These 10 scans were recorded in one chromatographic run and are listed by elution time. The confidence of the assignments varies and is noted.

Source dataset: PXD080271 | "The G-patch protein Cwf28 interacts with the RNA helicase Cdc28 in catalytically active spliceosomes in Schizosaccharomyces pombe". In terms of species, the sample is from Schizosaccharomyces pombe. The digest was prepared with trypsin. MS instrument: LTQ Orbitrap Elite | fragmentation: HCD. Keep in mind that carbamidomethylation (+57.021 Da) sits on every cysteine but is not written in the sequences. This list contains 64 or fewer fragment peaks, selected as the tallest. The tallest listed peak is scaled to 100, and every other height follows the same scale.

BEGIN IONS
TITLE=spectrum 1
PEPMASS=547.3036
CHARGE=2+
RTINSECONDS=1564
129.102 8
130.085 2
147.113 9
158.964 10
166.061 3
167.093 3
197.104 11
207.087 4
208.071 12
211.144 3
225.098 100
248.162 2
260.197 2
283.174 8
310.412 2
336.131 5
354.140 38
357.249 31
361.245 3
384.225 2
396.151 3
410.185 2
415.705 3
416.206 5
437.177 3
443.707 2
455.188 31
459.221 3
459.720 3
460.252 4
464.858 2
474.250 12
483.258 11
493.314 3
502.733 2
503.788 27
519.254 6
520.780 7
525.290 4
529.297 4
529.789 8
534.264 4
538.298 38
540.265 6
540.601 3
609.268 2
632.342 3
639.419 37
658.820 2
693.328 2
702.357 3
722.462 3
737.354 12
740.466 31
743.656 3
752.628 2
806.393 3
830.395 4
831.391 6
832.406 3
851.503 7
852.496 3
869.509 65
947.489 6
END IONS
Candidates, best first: {"SHETPGKPLK": 0.99}
Error: -0.1 ppm
Bonds covered: 8 of 9
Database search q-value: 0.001
Organism: Schizosaccharomyces pombe
Explained peaks: 129.10: y1-H2O, 130.09: y1-NH3, 147.11: y1, 197.10: a2, 207.09: b2-H2O, 211.14: internal PL, 225.10: b2, 260.20: y2, 283.17: internal PGK, 336.13: b3-H2O, 354.14: b3, 357.25: y3, 384.23: internal TPGK, 437.18: b4-H2O, 455.19: b4, 474.25: b9++, 493.31: internal PGKPL, 503.79: y9++, 538.30: precursor-H2O++, 609.27: b6, 639.42: y6, 722.46: y7-H2O, 737.35: b7, 740.47: y7, 851.50: y8-H2O, 869.51: y8, 947.49: b9

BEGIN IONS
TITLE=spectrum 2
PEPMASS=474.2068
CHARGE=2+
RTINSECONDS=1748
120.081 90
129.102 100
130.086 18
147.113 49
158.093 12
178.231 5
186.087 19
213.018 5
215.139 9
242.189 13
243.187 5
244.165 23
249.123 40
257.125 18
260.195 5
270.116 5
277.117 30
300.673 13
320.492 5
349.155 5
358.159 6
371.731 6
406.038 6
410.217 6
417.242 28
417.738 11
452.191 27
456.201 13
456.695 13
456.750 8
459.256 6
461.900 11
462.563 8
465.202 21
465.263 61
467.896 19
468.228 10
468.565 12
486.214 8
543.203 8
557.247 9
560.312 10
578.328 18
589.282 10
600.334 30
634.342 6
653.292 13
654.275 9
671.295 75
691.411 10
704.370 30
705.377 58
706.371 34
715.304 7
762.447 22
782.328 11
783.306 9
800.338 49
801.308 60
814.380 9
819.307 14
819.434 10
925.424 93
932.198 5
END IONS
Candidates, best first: {"FENATSEK with a sodium ion in place of a proton (+21.982 Da); the site is not settled": 0.90}
Organism: Schizosaccharomyces pombe
Explained peaks: 120.08: Imm-F, 129.10: y1-H2O, 130.09: y1-NH3, 147.11: y1, 249.12: a2, 277.12: b2, 465.20: precursor-H2O++, 486.21: y4, 557.25: y5, 653.29: y6-H2O, 654.28: y6-NH3, 671.30: y6, 782.33: y7-H2O, 800.34: y7, 801.31: b7

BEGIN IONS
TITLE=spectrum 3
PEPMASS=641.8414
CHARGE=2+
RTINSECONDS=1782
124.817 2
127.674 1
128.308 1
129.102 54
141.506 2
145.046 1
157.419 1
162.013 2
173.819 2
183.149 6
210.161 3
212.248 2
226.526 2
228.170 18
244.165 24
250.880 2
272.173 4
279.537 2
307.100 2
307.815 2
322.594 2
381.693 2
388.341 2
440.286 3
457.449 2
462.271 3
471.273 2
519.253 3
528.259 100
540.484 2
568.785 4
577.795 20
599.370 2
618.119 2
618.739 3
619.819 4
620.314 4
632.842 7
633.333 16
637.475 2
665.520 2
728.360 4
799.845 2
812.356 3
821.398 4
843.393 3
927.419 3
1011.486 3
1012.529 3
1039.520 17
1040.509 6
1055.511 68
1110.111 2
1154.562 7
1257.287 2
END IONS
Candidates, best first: {"KVPTEHEPVPK with a sodium ion in place of a proton (+21.982 Da); the site is not settled": 0.90}
Organism: Schizosaccharomyces pombe
Explained peaks: 129.10: y1-H2O, 210.16: b2-H2O, 228.17: b2, 244.17: y2, 440.29: y4, 519.25: y9-H2O++, 528.26: y9++, 568.79: b10++, 577.80: y10++, 632.84: precursor-H2O++, 633.33: precursor-NH3++, 728.36: y6, 843.39: b7, 1039.52: b9, 1055.51: y9, 1154.56: y10

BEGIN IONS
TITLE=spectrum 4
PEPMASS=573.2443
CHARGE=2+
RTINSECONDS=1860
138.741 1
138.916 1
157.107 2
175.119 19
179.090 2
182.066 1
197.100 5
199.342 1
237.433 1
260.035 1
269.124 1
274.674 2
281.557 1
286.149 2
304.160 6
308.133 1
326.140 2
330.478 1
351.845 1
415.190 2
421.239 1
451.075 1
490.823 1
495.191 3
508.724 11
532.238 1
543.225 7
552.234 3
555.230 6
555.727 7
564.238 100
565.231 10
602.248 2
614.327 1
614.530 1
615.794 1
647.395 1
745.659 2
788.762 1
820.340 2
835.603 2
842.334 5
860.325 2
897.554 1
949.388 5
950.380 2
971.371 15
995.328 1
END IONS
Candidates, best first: {"EREEFEER + a sodium ion in place of a proton (+21.982 Da) (site open)": 0.90}
Organism: Schizosaccharomyces pombe
Explained peaks: 157.11: y1-H2O, 175.12: y1, 269.12: b2-NH3, 286.15: b2, 304.16: y2, 415.19: b3, 508.72: y7++, 564.24: precursor-H2O++, 602.25: y4, 842.33: b6, 860.33: y6, 971.37: b7

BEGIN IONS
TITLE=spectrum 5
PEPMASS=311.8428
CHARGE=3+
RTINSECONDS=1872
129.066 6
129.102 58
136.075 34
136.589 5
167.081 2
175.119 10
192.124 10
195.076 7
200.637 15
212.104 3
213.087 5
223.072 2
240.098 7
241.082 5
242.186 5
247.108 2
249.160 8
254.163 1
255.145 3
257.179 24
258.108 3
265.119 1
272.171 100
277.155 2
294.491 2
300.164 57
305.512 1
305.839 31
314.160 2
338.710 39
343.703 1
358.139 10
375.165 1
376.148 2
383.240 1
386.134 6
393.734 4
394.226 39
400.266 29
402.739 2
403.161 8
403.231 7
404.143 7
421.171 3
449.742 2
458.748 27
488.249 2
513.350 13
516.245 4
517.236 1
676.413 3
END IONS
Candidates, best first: {"QQ(deam)YLKPR": 0.90, "Q(deam)QYLKPR": 0.10}
Error: -1.5 ppm
Bonds covered: 6 of 6
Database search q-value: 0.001
Organism: Schizosaccharomyces pombe
Explained peaks, taking the likeliest candidate: 136.08: Imm-Y, 136.59: y2++, 175.12: y1, 192.12: y3-NH3++, 200.64: y3++, 240.10: b2-H2O, 241.08: b2-NH3, 242.19: internal LK, 249.16: internal YL-CO, 254.16: y2-H2O, 255.15: y2-NH3, 257.18: y4++, 258.11: b2, 272.17: y2, 277.16: internal YL, 305.84: precursor-H2O+++, 338.71: y5++, 383.24: y3-NH3, 400.27: y3, 403.16: b3-H2O, 403.23: y6++, 404.14: b3-NH3, 421.17: b3, 513.35: y4, 516.25: b4-H2O, 676.41: y5

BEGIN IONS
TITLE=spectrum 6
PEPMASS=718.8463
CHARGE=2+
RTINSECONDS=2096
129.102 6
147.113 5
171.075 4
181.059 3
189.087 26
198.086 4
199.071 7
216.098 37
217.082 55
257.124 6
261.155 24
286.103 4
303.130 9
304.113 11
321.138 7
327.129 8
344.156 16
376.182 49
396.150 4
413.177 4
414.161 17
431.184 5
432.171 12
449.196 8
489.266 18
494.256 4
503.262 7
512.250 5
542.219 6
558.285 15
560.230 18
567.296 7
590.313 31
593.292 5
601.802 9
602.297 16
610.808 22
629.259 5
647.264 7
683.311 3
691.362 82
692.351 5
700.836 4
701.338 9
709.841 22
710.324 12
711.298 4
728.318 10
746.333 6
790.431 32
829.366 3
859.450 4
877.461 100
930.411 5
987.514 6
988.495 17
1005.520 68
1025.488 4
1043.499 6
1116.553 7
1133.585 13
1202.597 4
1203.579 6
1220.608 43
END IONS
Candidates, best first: {"SQ(deam)SQQSVTTIDNK": 0.95}
Error: -0.7 ppm
Bonds covered: 11 of 12
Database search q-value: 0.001
Organism: Schizosaccharomyces pombe
Explained peaks: 129.10: y1-H2O, 147.11: y1, 189.09: a2, 198.09: internal SQ-H2O, 199.07: b2-H2O, 216.10: internal SQ, 217.08: b2, 257.12: internal QQ, 261.16: y2, 286.10: b3-H2O, 304.11: b3, 344.16: internal SQQ, 376.18: y3, 414.16: b4-H2O, 431.18: internal SQQS, 432.17: b4, 489.27: y4, 494.26: y9-H2O++, 503.26: y9++, 542.22: b5-H2O, 558.29: y10-H2O++, 560.23: b5, 567.30: y10++, 590.31: y5, 601.80: y11-H2O++, 602.30: y11-NH3++, 610.81: y11++, 647.26: b6, 691.36: y6, 709.84: precursor-H2O++, 728.32: b7-H2O, 746.33: b7, 790.43: y7, 829.37: b8-H2O, 859.45: y8-H2O, 877.46: y8, 930.41: b9-H2O, 987.51: y9-H2O, 988.50: y9-NH3, 1005.52: y9, 1043.50: b10-H2O, 1116.55: y10-NH3, 1133.59: y10, 1202.60: y11-H2O, 1203.58: y11-NH3, 1220.61: y11

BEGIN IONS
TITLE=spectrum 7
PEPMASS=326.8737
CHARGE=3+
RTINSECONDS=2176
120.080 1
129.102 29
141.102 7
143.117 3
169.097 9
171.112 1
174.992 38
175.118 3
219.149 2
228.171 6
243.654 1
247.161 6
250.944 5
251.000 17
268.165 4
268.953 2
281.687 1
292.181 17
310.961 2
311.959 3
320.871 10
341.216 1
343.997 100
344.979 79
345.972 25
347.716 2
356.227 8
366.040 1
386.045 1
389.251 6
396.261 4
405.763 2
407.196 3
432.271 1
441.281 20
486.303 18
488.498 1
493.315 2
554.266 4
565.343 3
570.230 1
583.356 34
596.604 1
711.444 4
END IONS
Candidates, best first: {"PAVKPPTIR": 0.99}
Error: -3.0 ppm
Bonds covered: 7 of 8
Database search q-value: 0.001
Organism: Schizosaccharomyces pombe
Explained peaks: 141.10: a2, 169.10: b2, 175.12: y1, 243.65: y4++, 247.16: b5++, 268.17: b3, 292.18: y5++, 320.87: precursor-H2O+++, 347.72: y6-NH3++, 356.23: y6++, 389.25: y3, 396.26: b4, 405.76: y7++, 432.27: y8-H2O++, 441.28: y8++, 486.30: y4, 493.32: b5, 565.34: y5-H2O, 583.36: y5, 711.44: y6

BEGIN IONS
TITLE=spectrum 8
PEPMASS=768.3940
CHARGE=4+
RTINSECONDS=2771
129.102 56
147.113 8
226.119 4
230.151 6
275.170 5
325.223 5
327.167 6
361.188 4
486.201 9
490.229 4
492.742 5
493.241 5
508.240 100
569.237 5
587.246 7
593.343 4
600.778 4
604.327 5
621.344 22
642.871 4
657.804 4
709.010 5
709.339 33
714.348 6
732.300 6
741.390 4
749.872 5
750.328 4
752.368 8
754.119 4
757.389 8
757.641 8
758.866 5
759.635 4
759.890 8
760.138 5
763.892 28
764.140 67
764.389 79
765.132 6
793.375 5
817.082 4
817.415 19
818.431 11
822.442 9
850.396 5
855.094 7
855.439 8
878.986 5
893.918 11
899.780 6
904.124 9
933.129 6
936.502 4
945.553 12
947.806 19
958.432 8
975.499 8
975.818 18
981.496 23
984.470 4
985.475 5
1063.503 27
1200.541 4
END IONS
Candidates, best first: {"KTMFLPVKPLESNSALNSQ(deam)NEHTEVQK": 0.90}
Error: +0.9 ppm
Bonds covered: 20 of 26
Organism: Schizosaccharomyces pombe
Explained peaks: 129.10: y1-H2O, 147.11: y1, 230.15: b2, 275.17: y2, 325.22: internal PVK, 361.19: b3, 492.74: y8++, 493.24: y8++ iso1, 600.78: y10++, 604.33: y5, 621.34: b5, 642.87: b11++, 657.80: y11++, 709.34: y19+++, 714.35: y12++, 741.39: y6, 749.87: y13++, 763.89: precursor-H2O++++, 764.14: precursor-NH3++++, 764.39: precursor-NH3++++ iso1, 793.38: y14++, 817.42: y22+++, 822.44: b15++, 850.40: y15++, 855.09: y23+++, 878.99: b16++, 893.92: y16++, 899.78: b24+++, 904.12: y24+++, 945.55: b8, 947.81: y25+++, 958.43: y17++, 975.50: b26+++, 981.50: y26+++, 984.47: y8, 985.48: y8 iso1, 1063.50: y19++, 1200.54: y10

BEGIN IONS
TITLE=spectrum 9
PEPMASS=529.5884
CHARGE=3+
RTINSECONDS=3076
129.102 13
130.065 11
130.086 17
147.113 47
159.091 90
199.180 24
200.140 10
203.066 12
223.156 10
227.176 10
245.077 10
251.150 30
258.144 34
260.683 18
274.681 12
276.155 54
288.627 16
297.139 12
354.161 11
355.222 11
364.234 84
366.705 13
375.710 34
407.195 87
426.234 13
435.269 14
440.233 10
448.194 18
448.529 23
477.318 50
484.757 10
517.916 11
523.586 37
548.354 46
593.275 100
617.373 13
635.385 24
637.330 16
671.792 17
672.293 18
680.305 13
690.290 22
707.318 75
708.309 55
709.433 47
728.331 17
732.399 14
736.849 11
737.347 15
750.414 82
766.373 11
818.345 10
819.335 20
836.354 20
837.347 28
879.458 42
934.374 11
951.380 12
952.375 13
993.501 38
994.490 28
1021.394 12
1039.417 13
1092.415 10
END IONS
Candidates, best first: {"IIHIASDEN(deam)WMEK": 0.90}
Error: -0.8 ppm
Bonds covered: 12 of 12
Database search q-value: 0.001
Organism: Schizosaccharomyces pombe
Explained peaks: 129.10: y1-H2O, 130.09: y1-NH3, 147.11: y1, 159.09: Imm-W, 199.18: a2, 203.07: internal SD, 223.16: internal IH-CO, 227.18: b2, 245.08: internal DE, 251.15: internal IH, 258.14: y2-H2O, 274.68: b5++, 276.16: y2, 288.63: y4-NH3++, 297.14: y4++, 364.23: b3, 366.71: b7-H2O++, 375.71: b7++, 407.20: y3, 435.27: internal IHIA, 440.23: b8++, 477.32: b4, 523.59: precursor-H2O+++, 548.35: b5, 593.28: y4, 617.37: b6-H2O, 635.39: b6, 671.79: y11-H2O++, 672.29: y11-H2O++ iso1, 690.29: y5-H2O, 708.31: y5, 728.33: y12-H2O++, 732.40: b7-H2O, 737.35: y12++, 750.41: b7, 819.34: y6-H2O, 837.35: y6, 879.46: b8, 952.38: y7, 994.49: b9, 1021.39: y8-H2O, 1039.42: y8, 1092.42: y9-H2O

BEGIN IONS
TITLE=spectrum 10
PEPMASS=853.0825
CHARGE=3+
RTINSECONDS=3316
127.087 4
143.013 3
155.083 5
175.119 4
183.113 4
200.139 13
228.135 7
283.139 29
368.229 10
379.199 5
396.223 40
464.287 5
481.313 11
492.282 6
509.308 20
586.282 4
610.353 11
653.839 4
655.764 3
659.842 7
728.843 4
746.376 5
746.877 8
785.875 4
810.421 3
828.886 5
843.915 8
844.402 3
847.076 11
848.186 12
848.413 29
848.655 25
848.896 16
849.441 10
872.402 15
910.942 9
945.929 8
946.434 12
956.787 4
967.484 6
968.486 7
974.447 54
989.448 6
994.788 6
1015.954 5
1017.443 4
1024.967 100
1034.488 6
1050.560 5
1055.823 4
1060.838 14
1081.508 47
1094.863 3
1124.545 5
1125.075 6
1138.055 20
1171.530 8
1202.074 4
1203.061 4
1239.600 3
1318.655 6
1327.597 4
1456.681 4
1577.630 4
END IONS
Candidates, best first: {"GPQLITGFSAEEGVHYQN(-nh3)ETIQR": 0.30, "GPQLITGFSAEEGVHYQNETIQ(-nh3)R": 0.20, "GPQLITGFSAEEGVHYQ(-nh3)NETIQR": 0.20}
Explained peaks, taking the likeliest candidate: 127.09: a2, 155.08: b2, 175.12: y1, 283.14: b3, 368.23: a4, 379.20: b4-NH3, 396.22: b4, 481.31: a5, 492.28: b5-NH3, 509.31: b5, 586.28: y9++, 610.35: b6, 728.84: y12++, 828.89: y14++, 843.92: b16++, 847.08: precursor-H2O+++, 872.40: y15++, 945.93: y16++, 946.43: y16++ iso1, 974.45: y17++, 1015.95: y18-H2O++, 1024.97: y18++, 1034.49: y8, 1081.51: y19++, 1138.06: y20++, 1171.53: y9, 1202.07: y21++, 1456.68: y12